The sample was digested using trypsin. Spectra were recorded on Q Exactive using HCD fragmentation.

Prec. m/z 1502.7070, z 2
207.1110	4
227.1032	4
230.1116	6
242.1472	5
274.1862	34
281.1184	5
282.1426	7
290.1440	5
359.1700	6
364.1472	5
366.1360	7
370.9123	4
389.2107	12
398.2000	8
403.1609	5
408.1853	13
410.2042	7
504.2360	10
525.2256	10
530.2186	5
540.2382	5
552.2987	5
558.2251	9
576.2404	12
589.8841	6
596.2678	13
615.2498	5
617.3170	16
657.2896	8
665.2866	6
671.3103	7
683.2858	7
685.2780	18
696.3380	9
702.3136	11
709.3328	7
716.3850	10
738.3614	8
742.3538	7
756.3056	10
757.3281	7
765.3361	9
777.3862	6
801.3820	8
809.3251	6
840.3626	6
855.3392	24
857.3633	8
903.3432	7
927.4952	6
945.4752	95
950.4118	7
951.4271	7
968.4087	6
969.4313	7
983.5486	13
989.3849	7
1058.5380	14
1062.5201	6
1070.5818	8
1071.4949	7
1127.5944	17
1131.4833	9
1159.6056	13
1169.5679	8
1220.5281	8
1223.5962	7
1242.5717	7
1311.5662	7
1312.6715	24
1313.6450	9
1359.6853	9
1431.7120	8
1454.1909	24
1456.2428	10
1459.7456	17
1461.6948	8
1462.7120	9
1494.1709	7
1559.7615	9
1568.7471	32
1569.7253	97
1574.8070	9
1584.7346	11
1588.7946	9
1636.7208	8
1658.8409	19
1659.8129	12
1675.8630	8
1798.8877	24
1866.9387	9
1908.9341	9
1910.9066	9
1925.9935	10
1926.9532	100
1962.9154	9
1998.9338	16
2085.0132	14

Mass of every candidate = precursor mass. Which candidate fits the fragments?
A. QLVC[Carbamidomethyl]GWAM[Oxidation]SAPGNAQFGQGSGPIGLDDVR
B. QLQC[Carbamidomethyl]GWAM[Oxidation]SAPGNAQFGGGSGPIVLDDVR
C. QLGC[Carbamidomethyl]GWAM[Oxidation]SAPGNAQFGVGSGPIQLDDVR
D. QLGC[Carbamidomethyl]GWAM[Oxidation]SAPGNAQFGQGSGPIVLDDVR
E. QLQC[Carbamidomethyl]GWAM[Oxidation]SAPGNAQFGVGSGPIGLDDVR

Selected: D, QLGC[Carbamidomethyl]GWAM[Oxidation]SAPGNAQFGQGSGPIVLDDVR.

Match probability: 0.99
Ions assigned:
| m/z | ion |
|---|---|
| 1926.9532 | y19 |
| 274.1862 | y2 |
| 1312.6715 | y13 |
| 1658.8409 | y16 |
| 685.2780 | b6-NH3 |
| 1459.7456 | y14 |
| 1127.5944 | y11 |
| 617.3170 | y5 |
| 2085.0132 | y21 |
| 983.5486 | y9 |
| 389.2107 | y3 |
| 504.2360 | y4 |
| 756.3056 | b7-NH3 |
| 716.3850 | y6 |
| 1908.9341 | y19-H2O |
| 1070.5818 | y10 |
| 1494.1709 | parent-NH3++ |
| 282.1426 | b3-NH3 |
| 989.3849 | b9-H2O |
| 903.3432 | b8-NH3 |
| 403.1609 | internal M[Oxidation]SAP |
| 242.1472 | b2 |